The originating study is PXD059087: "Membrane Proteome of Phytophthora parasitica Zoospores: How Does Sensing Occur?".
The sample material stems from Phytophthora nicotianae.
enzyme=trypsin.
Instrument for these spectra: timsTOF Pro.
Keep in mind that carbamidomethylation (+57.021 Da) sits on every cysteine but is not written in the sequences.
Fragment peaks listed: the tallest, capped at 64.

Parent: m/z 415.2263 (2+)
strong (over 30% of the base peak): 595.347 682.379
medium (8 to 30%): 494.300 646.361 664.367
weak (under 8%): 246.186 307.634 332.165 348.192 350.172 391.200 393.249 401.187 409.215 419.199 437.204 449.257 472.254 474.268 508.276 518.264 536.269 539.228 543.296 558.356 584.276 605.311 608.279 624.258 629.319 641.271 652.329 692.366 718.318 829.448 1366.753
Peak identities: y2 246.186, y3 393.249, y4 494.300, y5 595.347, y6 682.379, b4 437.204, b5 584.276, y6-H2O 664.367, b4-H2O 419.199, p 829.448, int. TFV 348.192, int. TTF 350.172
Peptide: FSTTFVK (prob. 99%)
Mods: none
Elemental formula: C40H60N8O11
Bonds covered: 5 of 6
Neutral mass: 828.438 Da
Order not fixed by the main ion series: V6-K7